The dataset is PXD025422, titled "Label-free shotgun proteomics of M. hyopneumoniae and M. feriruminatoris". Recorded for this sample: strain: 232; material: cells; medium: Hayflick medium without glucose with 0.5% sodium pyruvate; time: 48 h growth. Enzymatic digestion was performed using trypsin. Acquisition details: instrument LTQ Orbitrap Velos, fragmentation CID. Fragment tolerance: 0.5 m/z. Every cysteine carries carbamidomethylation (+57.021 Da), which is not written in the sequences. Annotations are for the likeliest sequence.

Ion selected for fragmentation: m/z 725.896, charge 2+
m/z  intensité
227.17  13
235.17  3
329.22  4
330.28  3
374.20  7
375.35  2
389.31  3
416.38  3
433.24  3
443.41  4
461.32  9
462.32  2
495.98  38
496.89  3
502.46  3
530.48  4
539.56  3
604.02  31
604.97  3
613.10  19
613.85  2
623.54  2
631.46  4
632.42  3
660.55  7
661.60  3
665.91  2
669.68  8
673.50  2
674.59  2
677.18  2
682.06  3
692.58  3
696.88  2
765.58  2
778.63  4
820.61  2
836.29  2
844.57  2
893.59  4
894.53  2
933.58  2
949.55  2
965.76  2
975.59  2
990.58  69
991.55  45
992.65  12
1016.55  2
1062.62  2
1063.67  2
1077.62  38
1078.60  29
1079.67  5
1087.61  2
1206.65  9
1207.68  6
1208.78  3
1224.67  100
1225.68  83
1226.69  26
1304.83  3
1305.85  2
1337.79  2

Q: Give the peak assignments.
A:
y10: 1224.67
y10 13C: 1225.68
y8: 990.58
y8 13C: 991.55
y8^2: 495.98
y9: 1077.62
y10-H2O^2: 604.02
y9 13C: 1078.60
y10^2: 613.10
b2: 227.17
y10-H2O: 1206.65
b4: 461.32
y11^2: 669.68
b3: 374.20
b4-H2O: 443.41
y6: 778.63
y7: 893.59
y5: 631.46
y3: 389.31
a4: 433.24
y4: 502.46
y9^2: 539.56
b11: 1304.83
b6: 673.50
b7: 820.61
b8: 949.55
y11: 1337.79
b11 13C: 1305.85
y7 13C: 894.53
b3 13C: 375.35
b9: 1062.62
b4 13C: 462.32

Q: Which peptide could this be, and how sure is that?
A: {"IIFSPDFEILEK": "firm"}

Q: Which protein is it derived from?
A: DNA topoisomerase (ATP-hydrolyzing) (gyrB, Q601D2, Mesomycoplasma hyopneumoniae), residues 169 to 180.

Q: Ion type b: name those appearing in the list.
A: b2, b3, b4, b6, b7, b8, b9 and b11.

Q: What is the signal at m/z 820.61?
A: The ion b7 gives the peak at m/z 820.61; it corresponds to the first 7 residues (IIFSPDF), charge 1+.